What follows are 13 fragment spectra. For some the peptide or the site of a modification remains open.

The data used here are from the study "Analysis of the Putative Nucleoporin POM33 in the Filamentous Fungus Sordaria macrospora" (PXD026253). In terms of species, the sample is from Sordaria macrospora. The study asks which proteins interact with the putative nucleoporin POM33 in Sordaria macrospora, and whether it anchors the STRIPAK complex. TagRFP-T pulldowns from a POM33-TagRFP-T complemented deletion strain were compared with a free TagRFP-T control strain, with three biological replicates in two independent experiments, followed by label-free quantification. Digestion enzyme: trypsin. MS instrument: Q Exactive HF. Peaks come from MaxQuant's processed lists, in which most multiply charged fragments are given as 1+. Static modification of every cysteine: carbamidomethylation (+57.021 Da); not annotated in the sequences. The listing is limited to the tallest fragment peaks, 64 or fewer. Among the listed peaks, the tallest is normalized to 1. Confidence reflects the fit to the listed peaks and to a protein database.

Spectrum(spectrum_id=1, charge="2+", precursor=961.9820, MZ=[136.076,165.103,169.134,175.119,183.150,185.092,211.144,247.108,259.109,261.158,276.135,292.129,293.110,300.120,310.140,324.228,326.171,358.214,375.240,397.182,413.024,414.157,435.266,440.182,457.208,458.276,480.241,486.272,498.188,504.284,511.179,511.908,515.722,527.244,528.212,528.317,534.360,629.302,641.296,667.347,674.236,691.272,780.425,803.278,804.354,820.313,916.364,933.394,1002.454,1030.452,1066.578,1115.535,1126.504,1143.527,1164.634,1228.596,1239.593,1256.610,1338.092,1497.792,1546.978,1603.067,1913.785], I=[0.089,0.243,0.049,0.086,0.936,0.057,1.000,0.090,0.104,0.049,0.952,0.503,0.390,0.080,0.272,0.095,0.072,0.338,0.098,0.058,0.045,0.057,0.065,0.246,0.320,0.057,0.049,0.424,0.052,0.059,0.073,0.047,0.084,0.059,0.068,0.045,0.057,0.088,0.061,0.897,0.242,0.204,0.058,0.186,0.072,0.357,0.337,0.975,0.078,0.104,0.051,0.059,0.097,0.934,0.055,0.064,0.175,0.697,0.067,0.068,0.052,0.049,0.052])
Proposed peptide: LPSDNNYEPLLPIFQY - 99%
Modifications: none
Calculated mass: 1921.9462 Da
From protein: Uncharacterized protein (SMACR_05372, A0A8S8ZPP8)
Position in protein: 341-356
Fragment assignments:
136.076 immonium Y
183.150 a2
185.092 internal PS
211.144 b2
261.158 internal IF
276.135 internal FQ
292.129 y2-H2O
293.110 y2-NH3
300.120 internal PSD
310.140 y2
324.228 internal PLL
358.214 internal PIF
440.182 y3-NH3
457.208 y3
486.272 internal PIFQ
527.244 b5
641.296 b6
667.347 y5
691.272 internal PSDNNY
780.425 y6
804.354 b7
916.364 b8-NH3
933.394 b8
1002.454 a9
1030.452 b9
1115.535 a10
1126.504 b10-NH3
1143.527 b10
1239.593 b11-NH3
1256.610 b11

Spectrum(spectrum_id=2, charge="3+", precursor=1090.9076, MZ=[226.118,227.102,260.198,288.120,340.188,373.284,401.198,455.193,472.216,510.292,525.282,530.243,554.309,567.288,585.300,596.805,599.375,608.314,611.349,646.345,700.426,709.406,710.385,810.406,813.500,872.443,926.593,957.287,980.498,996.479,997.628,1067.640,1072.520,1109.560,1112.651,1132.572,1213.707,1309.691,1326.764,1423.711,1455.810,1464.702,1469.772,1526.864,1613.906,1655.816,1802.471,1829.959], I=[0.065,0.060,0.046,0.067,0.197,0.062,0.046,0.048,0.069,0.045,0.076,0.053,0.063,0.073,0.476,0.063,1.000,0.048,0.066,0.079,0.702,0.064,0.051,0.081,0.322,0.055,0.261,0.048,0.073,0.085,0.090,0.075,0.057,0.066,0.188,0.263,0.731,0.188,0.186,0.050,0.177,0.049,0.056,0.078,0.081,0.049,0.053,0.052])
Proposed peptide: DNNKLPQWLTVMSESAEITDALLTPELIK isolated at M+1 - 99%
Modifications: none
Calculated mass: 3268.6901 Da
From protein: Uncharacterized protein (SMACR_05372, A0A8S8ZPP8)
Position in protein: 273-301
Fragment assignments:
226.118 internal PQ
227.102 internal PE
260.198 y2
288.120 internal ESA
340.188 internal PEL
373.284 y3
455.193 b4-NH3
472.216 b4
525.282 internal LPQW
567.288 b5-H2O
585.300 b5
596.805 b10-H2O++
599.375 y5
646.345 b11-H2O++
700.426 y6
810.406 b7
813.500 y7
926.593 y8
996.479 b8
997.628 y9
1109.560 b9
1112.651 y10
1213.707 y11
1309.691 b11
1326.764 y12
1423.711 b12-NH3
1455.810 y13
1526.864 y14
1613.906 y15
1829.959 y17

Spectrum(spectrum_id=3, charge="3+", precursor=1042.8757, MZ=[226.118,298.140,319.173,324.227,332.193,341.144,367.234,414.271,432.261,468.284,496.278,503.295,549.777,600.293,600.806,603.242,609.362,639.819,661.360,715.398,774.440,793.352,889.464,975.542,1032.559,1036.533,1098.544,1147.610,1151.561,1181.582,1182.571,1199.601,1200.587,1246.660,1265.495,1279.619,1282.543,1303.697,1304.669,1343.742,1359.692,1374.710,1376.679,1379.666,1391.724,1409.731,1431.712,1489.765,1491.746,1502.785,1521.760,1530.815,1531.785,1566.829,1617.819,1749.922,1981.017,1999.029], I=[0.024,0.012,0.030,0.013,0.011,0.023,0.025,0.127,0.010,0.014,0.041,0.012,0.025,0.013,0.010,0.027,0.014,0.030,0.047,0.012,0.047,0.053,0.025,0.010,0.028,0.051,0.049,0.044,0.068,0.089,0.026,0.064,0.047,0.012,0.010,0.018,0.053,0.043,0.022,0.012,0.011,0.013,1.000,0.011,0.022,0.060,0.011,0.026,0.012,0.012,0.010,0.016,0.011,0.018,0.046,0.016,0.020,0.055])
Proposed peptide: APEVVLNDLM[Oxidation]TPLVGALPQDFDLSAALSGR isolated at M+1 - 99%
Modifications: oxidation on M10
Calculated mass: 3124.6115 Da
From protein: eIF-2-alpha kinase activator GCN1 (SMACR_07644, A0A8S8ZWV6)
Position in protein: 287-316
Fragment assignments:
226.118 internal PQ
298.140 b3
319.173 y3
341.144 internal PQD
367.234 internal PLVG
432.261 y4
468.284 a5
496.278 b5
503.295 y5
603.242 internal PQDFD
609.362 b6
661.360 y7
774.440 y8
889.464 y9
1036.533 y10
1098.544 b10
1151.561 y11
1181.582 b11-H2O
1182.571 b11-NH3
1199.601 b11
1279.619 y12
1376.679 y13
1391.724 b13-H2O
1409.731 b13
1489.765 y14
1617.819 y16
1749.922 b17

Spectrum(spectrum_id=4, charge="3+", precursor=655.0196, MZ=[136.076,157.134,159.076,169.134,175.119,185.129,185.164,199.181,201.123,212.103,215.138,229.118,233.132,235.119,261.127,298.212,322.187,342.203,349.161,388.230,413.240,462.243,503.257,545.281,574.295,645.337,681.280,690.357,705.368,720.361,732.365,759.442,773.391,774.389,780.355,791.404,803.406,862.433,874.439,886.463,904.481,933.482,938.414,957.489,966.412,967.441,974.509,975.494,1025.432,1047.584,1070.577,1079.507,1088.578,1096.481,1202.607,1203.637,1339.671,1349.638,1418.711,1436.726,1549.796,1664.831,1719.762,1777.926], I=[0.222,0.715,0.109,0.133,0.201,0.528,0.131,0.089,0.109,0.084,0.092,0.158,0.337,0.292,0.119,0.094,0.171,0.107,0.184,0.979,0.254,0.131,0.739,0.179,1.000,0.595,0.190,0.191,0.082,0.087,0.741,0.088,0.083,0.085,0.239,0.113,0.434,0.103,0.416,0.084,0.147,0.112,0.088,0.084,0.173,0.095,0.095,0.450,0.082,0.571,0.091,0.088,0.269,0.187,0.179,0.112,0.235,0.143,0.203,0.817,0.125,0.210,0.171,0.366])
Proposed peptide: ALIDIPHNLTAASAAN[Deamidated]GGVR isolated at M+1 - 45%
Fragment assignments:
157.134 a2
159.076 internal AS
175.119 y1
185.129 b2
201.123 internal ID-CO
215.138 internal LT
229.118 internal ID
235.119 internal PH
298.212 b3
342.203 internal LID
349.161 internal PHN
388.230 y4
413.240 b4
462.243 internal IPHN
503.257 y5
574.295 y6
645.337 y7
732.365 y8
803.406 y9
874.439 y10
957.489 y11-H2O
975.494 y11
1088.578 y12
1202.607 y13
1339.671 y14
1418.711 y15-H2O
1436.726 y15
1549.796 y16
1664.831 y17
1777.926 y18

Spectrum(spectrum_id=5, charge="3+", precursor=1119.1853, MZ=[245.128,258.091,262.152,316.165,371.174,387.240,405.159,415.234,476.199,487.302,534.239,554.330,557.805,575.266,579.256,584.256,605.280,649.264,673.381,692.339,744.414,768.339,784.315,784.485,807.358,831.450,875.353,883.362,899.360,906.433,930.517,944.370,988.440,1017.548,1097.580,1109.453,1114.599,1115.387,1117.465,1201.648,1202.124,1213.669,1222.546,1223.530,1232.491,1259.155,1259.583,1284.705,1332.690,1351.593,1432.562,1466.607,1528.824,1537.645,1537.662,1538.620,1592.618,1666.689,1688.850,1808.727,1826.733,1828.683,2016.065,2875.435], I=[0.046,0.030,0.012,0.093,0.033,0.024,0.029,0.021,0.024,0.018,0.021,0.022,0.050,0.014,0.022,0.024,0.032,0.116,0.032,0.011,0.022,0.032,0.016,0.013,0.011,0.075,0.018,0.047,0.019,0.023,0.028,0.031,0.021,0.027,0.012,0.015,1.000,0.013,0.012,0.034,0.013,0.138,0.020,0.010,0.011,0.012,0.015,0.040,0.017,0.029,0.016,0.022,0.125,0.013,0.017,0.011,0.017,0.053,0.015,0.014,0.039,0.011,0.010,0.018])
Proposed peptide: AYPCIYDPELEDAECPFAVPSVSAWAAVAR isolated at M+1 - 99%
Modifications: only the fixed ones
Calculated mass: 3353.5373 Da
From protein: Oligopeptide transporter (SMACR_00272, A0A8S9A443)
Position in protein: 216-245
Fragment assignments:
245.128 internal PF
258.091 internal PC
316.165 internal PFA
371.174 internal PCI
405.159 internal CPF
415.234 internal PFAV
476.199 internal CPFA
487.302 y5
534.239 internal YPCI
557.805 y11++
584.256 internal PELED
605.280 b5
649.264 internal PCIYD
673.381 y6
744.414 y7
768.339 b6
831.450 y8
883.362 b7
930.517 y9
1017.548 y10
1097.580 y11-NH3
1109.453 b9
1114.599 y11
1213.669 y12
1222.546 b10
1284.705 y13
1351.593 b11
1466.607 b12
1528.824 y15
1537.645 b13
1666.689 b14
1688.850 y16
1808.727 b15-H2O
1826.733 b15

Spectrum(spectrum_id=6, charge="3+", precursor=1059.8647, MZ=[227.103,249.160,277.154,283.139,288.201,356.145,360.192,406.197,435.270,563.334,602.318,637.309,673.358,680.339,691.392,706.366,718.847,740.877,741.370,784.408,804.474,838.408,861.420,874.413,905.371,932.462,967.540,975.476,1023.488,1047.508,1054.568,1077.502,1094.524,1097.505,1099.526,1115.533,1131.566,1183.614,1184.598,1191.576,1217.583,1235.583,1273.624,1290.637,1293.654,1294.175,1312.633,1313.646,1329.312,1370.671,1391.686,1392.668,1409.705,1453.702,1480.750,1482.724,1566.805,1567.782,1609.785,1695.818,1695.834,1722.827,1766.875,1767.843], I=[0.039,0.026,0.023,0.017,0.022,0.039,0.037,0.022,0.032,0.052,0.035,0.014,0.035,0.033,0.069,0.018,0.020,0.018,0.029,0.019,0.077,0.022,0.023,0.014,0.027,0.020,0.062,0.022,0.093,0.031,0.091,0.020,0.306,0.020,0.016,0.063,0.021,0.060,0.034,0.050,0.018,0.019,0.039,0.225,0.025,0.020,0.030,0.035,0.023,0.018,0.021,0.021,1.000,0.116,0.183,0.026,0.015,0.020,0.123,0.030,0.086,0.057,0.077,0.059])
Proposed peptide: VHLTNN[Deamidated]GTGQAPVYLEAPEESYLQQFIR isolated at M+2 - 75%; alternatively VHLTN[Deamidated]NGTGQAPVYLEAPEESYLQQFIR isolated at M+2 - 10%
From protein: SSD domain-containing protein (SMACR_00676, A0A8S8ZV52)
Position in protein: 790-817
Fragment assignments under the best match:
227.103 internal PE
249.160 internal YL-CO
277.154 internal YL
288.201 y2
356.145 internal PEE
360.192 internal PVY
406.197 internal YLE
435.270 y3
563.334 y4
602.318 internal PVYLE
637.309 b13-NH3++
673.358 internal PVYLEA
680.339 b6
691.392 y5
718.847 b14-NH3++
740.877 y12++
804.474 y6
838.408 b8
932.462 b18++
967.540 y7
1023.488 b10
1054.568 y8
1077.502 b11-NH3
1094.524 b11
1183.614 y9
1191.576 b12
1273.624 b13-NH3
1290.637 b13
1391.686 y11-H2O
1392.668 y11-NH3
1409.705 y11
1453.702 b14
1480.750 y12
1566.805 b15
1609.785 y13
1695.834 b16
1766.875 b17

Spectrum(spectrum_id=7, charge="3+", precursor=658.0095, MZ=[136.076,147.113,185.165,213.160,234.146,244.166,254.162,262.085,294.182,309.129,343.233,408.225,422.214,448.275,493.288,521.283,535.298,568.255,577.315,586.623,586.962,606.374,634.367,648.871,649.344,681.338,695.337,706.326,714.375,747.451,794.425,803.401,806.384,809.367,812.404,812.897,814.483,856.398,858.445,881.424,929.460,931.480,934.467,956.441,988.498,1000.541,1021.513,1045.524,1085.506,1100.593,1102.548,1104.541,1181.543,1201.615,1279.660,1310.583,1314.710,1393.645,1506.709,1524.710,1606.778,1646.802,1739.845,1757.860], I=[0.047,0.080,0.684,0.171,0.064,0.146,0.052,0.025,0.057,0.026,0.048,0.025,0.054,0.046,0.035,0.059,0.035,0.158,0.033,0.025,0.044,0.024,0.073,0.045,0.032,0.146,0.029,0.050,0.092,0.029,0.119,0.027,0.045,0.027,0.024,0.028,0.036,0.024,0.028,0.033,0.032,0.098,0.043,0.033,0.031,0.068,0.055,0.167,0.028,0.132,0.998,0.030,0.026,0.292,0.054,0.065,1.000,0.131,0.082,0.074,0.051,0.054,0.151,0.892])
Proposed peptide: LVPRPWASEGYHETISK isolated at M+2 - 99%
Modifications: none
Calculated mass: 1969.0058 Da
From protein: SAC domain-containing protein (SMACR_01583, A0A8S9A2D9)
Position in protein: 656-672
Fragment assignments:
136.076 immonium Y
147.113 y1
185.165 a2
213.160 b2
234.146 y2
448.275 y4
577.315 y5
586.623 y15+++
586.962 y15+++ isotope
695.337 y12-H2O++
714.375 y6
803.401 b14-H2O++
812.404 b14++
934.467 y8
1606.778 b14-NH3
1739.845 y15-H2O
1757.860 y15

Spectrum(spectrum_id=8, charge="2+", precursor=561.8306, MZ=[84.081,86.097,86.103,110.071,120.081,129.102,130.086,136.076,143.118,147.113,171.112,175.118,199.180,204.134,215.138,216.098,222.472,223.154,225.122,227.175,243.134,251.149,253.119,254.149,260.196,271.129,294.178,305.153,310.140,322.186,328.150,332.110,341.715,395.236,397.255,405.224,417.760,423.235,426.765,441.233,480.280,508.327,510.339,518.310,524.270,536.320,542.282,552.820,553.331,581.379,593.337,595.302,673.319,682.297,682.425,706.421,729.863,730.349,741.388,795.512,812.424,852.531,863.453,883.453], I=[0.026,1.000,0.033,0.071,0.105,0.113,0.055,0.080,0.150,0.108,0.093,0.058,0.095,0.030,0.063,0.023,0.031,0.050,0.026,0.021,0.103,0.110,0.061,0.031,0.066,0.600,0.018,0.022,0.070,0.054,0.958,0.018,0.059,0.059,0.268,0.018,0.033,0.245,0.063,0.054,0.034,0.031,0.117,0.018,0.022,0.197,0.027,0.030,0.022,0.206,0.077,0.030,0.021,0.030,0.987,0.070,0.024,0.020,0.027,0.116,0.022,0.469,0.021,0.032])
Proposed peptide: [Formyl]-ELGITALHIK - 80%
Fragment assignments:
84.081 immonium K-NH3
86.097 immonium L/I
110.071 immonium H
129.102 y1-H2O
130.086 y1-NH3
143.118 internal LG-CO
147.113 y1
171.112 internal LG
215.138 internal IT
223.154 internal LH-CO
243.134 a2
251.149 internal LH
253.119 b2-H2O
260.196 y2
271.129 b2
310.140 b3-H2O
322.186 internal ALH
328.150 b3
341.715 y6++
397.255 y3
417.760 y8-H2O++
423.235 b8-H2O++
426.765 y8++
441.233 b4
510.339 y4
524.270 b5-H2O
542.282 b5
552.820 prec-H2O++
581.379 y5
595.302 b6-H2O
682.425 y6
795.512 y7
852.531 y8
863.453 b8

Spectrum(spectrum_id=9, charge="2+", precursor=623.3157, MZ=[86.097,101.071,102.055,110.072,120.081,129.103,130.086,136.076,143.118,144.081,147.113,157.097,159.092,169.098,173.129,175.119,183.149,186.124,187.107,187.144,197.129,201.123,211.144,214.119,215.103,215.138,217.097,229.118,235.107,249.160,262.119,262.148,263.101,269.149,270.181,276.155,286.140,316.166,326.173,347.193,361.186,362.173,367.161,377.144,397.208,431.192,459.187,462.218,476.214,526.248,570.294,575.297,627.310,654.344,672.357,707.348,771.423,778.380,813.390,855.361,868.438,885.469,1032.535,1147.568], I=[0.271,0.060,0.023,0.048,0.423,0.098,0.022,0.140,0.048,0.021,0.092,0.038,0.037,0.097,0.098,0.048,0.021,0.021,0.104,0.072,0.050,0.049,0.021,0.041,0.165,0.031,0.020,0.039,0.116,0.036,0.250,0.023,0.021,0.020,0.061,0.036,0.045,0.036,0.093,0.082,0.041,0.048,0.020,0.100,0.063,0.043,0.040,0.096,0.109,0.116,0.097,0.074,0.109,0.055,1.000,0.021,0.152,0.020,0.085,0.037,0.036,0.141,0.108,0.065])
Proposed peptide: GVIYWGPPGN[Deamidated]GK - 75%
Fragment assignments:
86.097 immonium L/I
129.103 a2
130.086 y1-NH3
136.076 immonium Y
147.113 y1
157.097 b2
159.092 immonium W
186.124 y2-H2O
187.107 y2-NH3
270.181 b3
367.161 internal PPGN[Deamidated]
570.294 y6
627.310 y7
813.390 y8

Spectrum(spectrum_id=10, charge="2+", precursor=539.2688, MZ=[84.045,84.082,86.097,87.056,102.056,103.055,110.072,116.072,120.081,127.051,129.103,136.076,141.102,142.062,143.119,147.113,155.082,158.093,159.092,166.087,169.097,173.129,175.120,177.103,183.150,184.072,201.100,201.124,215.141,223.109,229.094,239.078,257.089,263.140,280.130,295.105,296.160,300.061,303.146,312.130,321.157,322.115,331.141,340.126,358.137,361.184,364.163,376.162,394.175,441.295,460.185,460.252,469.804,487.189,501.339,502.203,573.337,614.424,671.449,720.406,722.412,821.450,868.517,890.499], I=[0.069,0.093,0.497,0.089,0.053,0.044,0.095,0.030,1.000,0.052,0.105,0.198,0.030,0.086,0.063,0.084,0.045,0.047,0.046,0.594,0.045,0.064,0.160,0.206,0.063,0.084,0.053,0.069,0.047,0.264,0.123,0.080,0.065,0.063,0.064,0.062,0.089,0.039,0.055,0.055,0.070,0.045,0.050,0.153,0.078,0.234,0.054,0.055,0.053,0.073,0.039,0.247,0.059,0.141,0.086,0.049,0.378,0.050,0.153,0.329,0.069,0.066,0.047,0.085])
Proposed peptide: [Formyl]-NNTFLVGER - 90%
Modifications: formylation on the N-terminus
Calculated mass: 1076.5251 Da
From protein: Uncharacterized protein (SMACR_02671, A0A8S9A356)
Position in protein: 146-154
Fragment assignments:
84.045 immonium E-H2O
86.097 immonium L/I
87.056 immonium N
102.056 immonium E
120.081 immonium F
158.093 y1-NH3
175.120 y1
229.094 a2
239.078 b2-H2O
257.089 b2
340.126 b3-H2O
358.137 b3
361.184 y3
460.252 y4
573.337 y5
720.406 y6
821.450 y7

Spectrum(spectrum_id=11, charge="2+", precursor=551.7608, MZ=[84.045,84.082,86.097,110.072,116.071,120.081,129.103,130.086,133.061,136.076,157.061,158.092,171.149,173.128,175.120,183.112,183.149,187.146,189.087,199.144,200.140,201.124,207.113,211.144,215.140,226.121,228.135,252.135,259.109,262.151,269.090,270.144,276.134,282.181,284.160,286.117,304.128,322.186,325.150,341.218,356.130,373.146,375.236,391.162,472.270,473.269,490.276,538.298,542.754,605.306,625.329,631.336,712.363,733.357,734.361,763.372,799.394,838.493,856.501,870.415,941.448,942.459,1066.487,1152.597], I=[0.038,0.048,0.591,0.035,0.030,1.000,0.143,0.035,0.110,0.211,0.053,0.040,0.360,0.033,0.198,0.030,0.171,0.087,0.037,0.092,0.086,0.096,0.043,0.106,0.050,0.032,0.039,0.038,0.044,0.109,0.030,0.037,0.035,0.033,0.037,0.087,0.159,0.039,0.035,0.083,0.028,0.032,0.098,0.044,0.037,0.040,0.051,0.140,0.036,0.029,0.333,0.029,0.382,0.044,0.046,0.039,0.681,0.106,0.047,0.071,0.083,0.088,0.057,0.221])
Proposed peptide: [Formyl]-QFSSSYLSR - 90%
Modifications: formylation on the N-terminus
Calculated mass: 1101.5091 Da
From protein: Keratin, type I cytoskeletal 9 (KRT9, P35527)
Position in protein: 5-13
Fragment assignments:
84.045 immonium Q-NH3
86.097 immonium L/I
120.081 immonium F
136.076 immonium Y
157.061 b1
158.092 y1-NH3
173.128 internal LS-CO
175.120 y1
183.112 internal LS-H2O
201.124 internal LS
262.151 y2
276.134 a2
286.117 b2-H2O
304.128 b2
373.146 b3-H2O
375.236 y3
391.162 b3
538.298 y4
542.754 prec-H2O++
625.329 y5
712.363 y6
799.394 y7

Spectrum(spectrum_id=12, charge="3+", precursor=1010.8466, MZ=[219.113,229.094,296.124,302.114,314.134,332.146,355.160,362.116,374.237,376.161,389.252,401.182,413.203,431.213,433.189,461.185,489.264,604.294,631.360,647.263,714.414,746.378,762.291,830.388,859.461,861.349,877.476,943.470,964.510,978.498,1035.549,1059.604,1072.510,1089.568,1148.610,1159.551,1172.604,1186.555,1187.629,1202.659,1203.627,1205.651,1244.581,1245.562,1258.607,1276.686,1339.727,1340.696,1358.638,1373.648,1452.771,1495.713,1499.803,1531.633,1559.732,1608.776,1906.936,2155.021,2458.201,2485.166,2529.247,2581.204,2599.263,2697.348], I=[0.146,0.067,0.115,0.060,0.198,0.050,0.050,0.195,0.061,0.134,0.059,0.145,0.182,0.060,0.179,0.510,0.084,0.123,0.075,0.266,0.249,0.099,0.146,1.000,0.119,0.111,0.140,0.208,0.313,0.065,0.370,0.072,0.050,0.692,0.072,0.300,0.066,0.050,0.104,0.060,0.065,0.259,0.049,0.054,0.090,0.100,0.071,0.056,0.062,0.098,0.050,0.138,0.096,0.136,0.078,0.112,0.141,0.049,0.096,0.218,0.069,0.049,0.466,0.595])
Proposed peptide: NNFLASFALGWCVTTAAGIASYPLDTIR isolated at M+1 - 90%
Modifications: only the fixed ones
Calculated mass: 3028.5117 Da
From protein: ADP/ATP translocase (SMACR_08176, A0A8S8ZKH8)
Position in protein: 216-243
Fragment assignments:
229.094 b2
376.161 b3
389.252 y3
714.414 y6
859.461 y7-H2O
877.476 y7
964.510 y8
978.498 b9
1035.549 y9
1187.629 y11-H2O
1205.651 y11
1276.686 y12

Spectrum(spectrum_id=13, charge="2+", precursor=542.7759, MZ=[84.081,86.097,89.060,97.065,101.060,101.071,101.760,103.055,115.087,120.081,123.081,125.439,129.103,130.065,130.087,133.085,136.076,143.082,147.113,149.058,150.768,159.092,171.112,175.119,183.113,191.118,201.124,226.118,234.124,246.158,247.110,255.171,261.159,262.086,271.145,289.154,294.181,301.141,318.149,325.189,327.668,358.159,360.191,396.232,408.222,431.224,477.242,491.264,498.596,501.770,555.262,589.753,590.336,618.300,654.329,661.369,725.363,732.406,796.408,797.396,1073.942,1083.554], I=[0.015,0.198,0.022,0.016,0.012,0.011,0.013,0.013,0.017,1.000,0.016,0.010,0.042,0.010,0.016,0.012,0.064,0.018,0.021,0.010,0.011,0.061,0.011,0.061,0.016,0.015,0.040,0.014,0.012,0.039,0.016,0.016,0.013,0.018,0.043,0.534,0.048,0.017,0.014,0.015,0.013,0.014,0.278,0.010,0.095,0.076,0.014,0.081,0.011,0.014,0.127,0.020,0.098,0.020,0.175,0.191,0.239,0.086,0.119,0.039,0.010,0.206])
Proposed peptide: [Formyl]-IFAAVM[Oxidation]NFK - 85%
Modifications: formylation on the N-terminus and oxidation on M6
Calculated mass: 1083.5423 Da
From protein: Elongation factor 2 (SMACR_00852, A0A8S9A7J5)
Position in protein: 285-293
Fragment assignments:
84.081 immonium K-NH3
86.097 immonium L/I
115.087 internal AA-CO
120.081 immonium F
129.103 y1-H2O
130.087 y1-NH3
143.082 internal AA
147.113 y1
171.112 internal AV
247.110 internal VM[Oxidation]
261.159 a2
262.086 internal M[Oxidation]N
271.145 b2-H2O
289.154 b2
294.181 y2
318.149 internal AVM[Oxidation]
327.668 y5++
360.191 b3
408.222 y3
431.224 b4
491.264 y4-CH4SO
555.262 y4
654.329 y5
661.369 y6-CH4SO
725.363 y6
732.406 y7-CH4SO
796.408 y7